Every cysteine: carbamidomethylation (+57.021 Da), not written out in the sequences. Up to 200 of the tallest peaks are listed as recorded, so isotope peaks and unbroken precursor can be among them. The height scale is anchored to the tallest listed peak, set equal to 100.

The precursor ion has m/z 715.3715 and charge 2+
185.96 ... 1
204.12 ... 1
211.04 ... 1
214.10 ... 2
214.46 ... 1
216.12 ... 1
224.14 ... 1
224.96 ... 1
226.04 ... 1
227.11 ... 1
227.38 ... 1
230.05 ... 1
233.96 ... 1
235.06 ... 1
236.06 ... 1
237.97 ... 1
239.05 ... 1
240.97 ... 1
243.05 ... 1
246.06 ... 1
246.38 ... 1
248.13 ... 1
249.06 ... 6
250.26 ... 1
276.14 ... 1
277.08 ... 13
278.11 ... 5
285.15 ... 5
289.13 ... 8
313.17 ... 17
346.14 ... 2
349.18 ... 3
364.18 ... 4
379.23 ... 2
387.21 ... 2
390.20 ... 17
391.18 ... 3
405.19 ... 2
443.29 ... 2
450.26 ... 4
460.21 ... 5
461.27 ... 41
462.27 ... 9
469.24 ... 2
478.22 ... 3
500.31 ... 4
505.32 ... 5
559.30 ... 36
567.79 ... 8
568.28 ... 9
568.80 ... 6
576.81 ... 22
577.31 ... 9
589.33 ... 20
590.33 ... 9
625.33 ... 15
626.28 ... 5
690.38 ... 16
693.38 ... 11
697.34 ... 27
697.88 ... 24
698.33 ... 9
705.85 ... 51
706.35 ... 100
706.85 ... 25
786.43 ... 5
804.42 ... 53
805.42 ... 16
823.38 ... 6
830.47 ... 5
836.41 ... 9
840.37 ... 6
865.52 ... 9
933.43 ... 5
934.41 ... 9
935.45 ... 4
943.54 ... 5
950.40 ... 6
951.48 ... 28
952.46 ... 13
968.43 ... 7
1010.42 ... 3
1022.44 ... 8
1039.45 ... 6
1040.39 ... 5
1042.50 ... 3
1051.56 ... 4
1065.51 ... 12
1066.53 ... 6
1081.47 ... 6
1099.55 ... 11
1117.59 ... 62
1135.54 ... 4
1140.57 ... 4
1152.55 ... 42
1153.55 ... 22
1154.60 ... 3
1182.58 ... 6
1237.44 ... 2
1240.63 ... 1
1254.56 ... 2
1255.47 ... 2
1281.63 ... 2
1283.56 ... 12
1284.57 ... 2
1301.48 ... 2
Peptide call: [Carbamyl]-GLVPAIEAADAMTK 75%
Observed mass: 1428.728 Da
What each peak is:
214.10  b2+
285.15  a3+
313.17  b3+
379.23  y3+
450.26  y4+
559.30  y11++
690.38  y7-NH3+
706.35  precursor-H2O++
836.41  y8+
865.52  b9+
1051.56  b11+
1099.55  y11-H2O+
1117.59  y11+
1182.58  b12+
1283.56  b13+
1284.57  b13+ iso1

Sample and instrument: Peptides were generated by digestion with trypsin. Spectrometer: LTQ Orbitrap Elite. The fragment scans are low resolution (about ±0.5 m/z).